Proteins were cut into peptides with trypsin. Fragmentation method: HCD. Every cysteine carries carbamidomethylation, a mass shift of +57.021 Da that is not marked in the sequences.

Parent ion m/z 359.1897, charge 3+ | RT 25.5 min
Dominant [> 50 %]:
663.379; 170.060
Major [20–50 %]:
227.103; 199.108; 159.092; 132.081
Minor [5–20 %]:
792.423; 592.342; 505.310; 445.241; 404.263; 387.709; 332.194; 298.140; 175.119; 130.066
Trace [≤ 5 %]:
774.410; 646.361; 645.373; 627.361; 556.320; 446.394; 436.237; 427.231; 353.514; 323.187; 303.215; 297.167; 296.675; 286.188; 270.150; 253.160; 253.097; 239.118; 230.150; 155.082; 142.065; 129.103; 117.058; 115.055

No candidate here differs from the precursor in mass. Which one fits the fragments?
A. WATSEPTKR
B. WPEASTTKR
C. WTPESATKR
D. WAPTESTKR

B
Ion matches (b and y): 4 for A, 11 for B, 4 for C and 4 for D.

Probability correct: 99%
Explained peaks: 175.119: y1 | 303.215: y2 | 404.263: y3 | 505.310: y4 | 253.160: y4²⁺ | 592.342: y5 | 296.675: y5²⁺ | 663.379: y6 | 332.194: y6²⁺ | 792.423: y7 | 445.241: y8²⁺ | 286.188: y2-NH3 | 645.373: y6-H2O | 323.187: y6-H2O²⁺ | 774.410: y7-H2O | 387.709: y7-H2O²⁺ | 436.237: y8-H2O²⁺ | 353.514: precursor-NH3³⁺ | 199.108: internal PE-CO | 227.103: internal PE | 230.150: internal TK | 298.140: internal PEA | 159.092: immonium W